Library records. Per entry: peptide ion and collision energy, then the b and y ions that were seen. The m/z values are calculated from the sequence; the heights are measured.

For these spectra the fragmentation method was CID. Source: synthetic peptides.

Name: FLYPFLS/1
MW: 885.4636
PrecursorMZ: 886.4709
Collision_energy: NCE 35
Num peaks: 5
463.255 649 y4
521.276 30 b4
626.318 220 y5
668.344 70 b5
781.428 999 b6

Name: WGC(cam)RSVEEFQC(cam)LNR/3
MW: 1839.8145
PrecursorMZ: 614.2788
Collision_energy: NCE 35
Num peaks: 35
175.119 10 y1
244.108 30 b2
281.642 40 y4^2
289.162 180 y2
345.671 90 y5^2
373.674 60 b6^2
402.246 280 y3
404.139 20 b3
419.205 140 y6^2
438.195 150 b7^2
483.727 60 y7^2
502.716 190 b8^2
548.248 60 y8^2
560.240 70 b4
562.277 999 y4
576.251 470 b9^2
597.782 210 y9^2
640.280 430 b10^2
641.298 120 y10^2
647.272 30 b5
690.335 609 y5
719.349 40 y11^2
720.295 210 b11^2
746.340 110 b6
776.837 170 b12^2
799.364 180 y12^2
827.875 200 y13^2
833.859 50 b13^2
837.404 290 y6
875.383 110 b7
966.446 180 y7
1004.425 160 b8
1095.489 50 y8
1151.494 70 b9
1279.552 20 b10

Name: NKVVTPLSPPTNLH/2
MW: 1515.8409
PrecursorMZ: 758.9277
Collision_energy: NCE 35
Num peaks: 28
243.145 60 b2
269.161 10 y2
342.214 210 b3
376.737 10 b7^2
383.204 20 y3
441.282 240 b4
484.251 20 y4
538.790 20 y10^2
542.330 430 b5
567.830 20 b11^2
581.304 40 y5
624.851 30 b12^2
639.382 30 b6
678.357 679 y6
681.393 50 b13^2
701.906 280 y13^2
752.466 40 b7
765.389 60 y7
839.499 450 b8
878.473 40 y8
936.551 20 b9
975.526 999 y9
1076.573 470 y10
1134.652 20 b11
1175.642 360 y11
1248.695 40 b12
1274.710 190 y12
1361.779 130 b13

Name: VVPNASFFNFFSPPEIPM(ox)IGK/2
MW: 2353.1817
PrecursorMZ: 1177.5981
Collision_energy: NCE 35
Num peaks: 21
561.307 260 y5
674.391 40 y6
715.377 10 b7
862.446 20 b8
900.486 30 y8
976.489 20 b9
997.539 629 y9
1030.003 10 y18^2
1078.530 999 y19^2
1084.571 210 y10
1123.557 50 b10
1231.639 100 y11
1270.625 90 b11
1357.658 240 b12
1378.708 50 y12
1492.750 60 y13
1639.819 50 y14
1680.806 20 b15
1786.887 20 y15
1793.890 180 b16
1873.919 20 y16

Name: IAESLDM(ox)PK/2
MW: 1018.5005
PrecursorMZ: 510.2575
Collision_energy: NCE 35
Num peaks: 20
147.113 71 y1
185.128 285 b2
244.166 262 y2
253.618 48 y4^2
310.160 71 y5^2
314.171 238 b3
353.676 333 y6^2
391.201 309 y3
401.203 309 b4
418.197 404 y7^2
453.715 571 y8^2
506.228 48 y4
514.287 48 b5
619.312 262 y5
629.314 166 b6
706.344 761 y6
776.349 262 b7
835.387 999 y7
873.402 190 b8
906.424 190 y8

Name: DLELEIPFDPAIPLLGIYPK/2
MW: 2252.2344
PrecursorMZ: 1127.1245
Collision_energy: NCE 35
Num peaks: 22
358.161 20 b3
407.229 20 y3
471.245 40 b4
577.334 20 y5
600.288 160 b5
690.419 10 y6
713.372 370 b6
770.942 30 y14^2
827.484 60 y15^2
900.555 280 y8
957.493 20 b8
1013.639 20 y9
1072.520 70 b9
1181.729 270 y11
1240.610 20 b11
1296.756 40 y12
1353.694 160 b12
1443.825 20 y13
1540.877 999 y14
1653.961 50 y15
1676.915 20 b15
1847.020 20 b17

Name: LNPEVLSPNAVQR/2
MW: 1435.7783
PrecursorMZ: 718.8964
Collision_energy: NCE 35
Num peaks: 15
402.246 10 y3
454.230 10 b4
553.298 90 b5
605.333 999 y11^2
662.354 20 y12^2
666.382 160 b6
684.379 270 y6
753.414 80 b7
771.411 340 y7
884.495 240 y8
983.563 60 y9
1035.547 10 b10
1134.615 10 b11
1209.659 40 y11
1262.674 10 b12

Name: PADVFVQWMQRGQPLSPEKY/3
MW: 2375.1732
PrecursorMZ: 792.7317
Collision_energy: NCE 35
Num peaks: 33
284.124 100 b3
310.176 30 y2
383.193 90 b4
417.224 10 y7^2
530.261 70 b5
536.271 130 y4
587.814 50 y10^2
623.304 80 y5
629.329 60 b6
651.844 20 y11^2
679.837 40 b11^2
708.348 40 b12^2
717.364 150 y12^2
757.388 40 b7
772.377 240 b13^2
810.404 140 y13^2
820.904 20 b14^2
833.440 280 y7
874.433 280 y14^2
877.446 60 b15^2
920.962 130 b16^2
923.967 460 y15^2
943.467 30 b8
997.501 959 y16^2
1018.520 30 y9
1034.010 20 b18^2
1047.036 280 y17^2
1074.508 20 b9
1098.057 10 b19^2
1104.549 999 y18^2
1140.068 340 y19^2
1202.566 20 b10
1543.747 40 b13

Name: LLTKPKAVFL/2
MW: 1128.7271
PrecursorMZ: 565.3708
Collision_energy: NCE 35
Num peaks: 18
227.175 73 b2
279.170 109 y2
328.223 36 b3
401.763 18 y7^2
426.289 36 b8^2
449.276 36 y4
452.287 236 y8^2
456.318 109 b4
499.823 999 b9^2
508.829 327 y9^2
553.371 182 b5
674.424 218 y6
681.466 182 b6
752.503 36 b7
802.519 54 y7
851.571 182 b8
903.566 200 y8
998.640 91 b9

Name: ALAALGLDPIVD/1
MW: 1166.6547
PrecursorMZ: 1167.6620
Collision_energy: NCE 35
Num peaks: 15
440.287 120 b5
443.250 150 y4
497.308 110 b6
558.277 150 y5
610.392 420 b7
671.361 50 y6
725.419 999 b8
728.383 190 y7
822.472 40 b9
841.467 320 y8
912.504 210 y9
935.556 30 b10
983.541 90 y10
1034.625 50 b11
1096.625 20 y11

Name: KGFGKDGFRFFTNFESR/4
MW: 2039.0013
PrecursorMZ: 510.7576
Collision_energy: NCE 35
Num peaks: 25
262.151 410 y2
269.635 102 y4^2
317.171 26 b6^2
391.194 410 y3
463.575 102 b12^3
497.267 102 b9^2
518.309 51 b5
538.262 307 y4
550.939 77 y13^3
570.801 26 b10^2
593.626 51 b15^3
602.299 51 y9^2
618.969 77 y15^3
622.637 26 b16^3
633.336 179 b6
637.976 999 y16^3
644.335 102 b11^2
652.305 128 y5
675.833 26 y10^2
694.859 128 b12^2
704.344 179 y11^2
751.881 512 b13^2
753.353 205 y6
761.857 154 y12^2
825.415 102 b14^2

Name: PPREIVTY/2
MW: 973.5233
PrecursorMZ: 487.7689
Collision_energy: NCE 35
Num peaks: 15
182.081 440 y1
240.632 20 b4^2
283.129 589 y2
297.174 70 b5^2
346.708 220 b6^2
351.214 30 b3
382.197 50 y3
397.232 789 b7^2
439.243 30 y7^2
480.257 50 b4
593.341 190 b5
692.409 999 b6
780.425 10 y6
793.457 390 b7
877.478 140 y7

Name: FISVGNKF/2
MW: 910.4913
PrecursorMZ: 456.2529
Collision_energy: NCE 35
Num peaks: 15
166.086 719 y1
233.126 220 y4^2
261.160 150 b2
326.177 10 y6^2
348.192 30 b3
373.713 250 b7^2
382.719 30 y7^2
408.224 10 y3
447.260 999 b4
465.246 210 y4
564.314 40 y5
618.325 10 b6
651.346 400 y6
746.420 549 b7
764.430 50 y7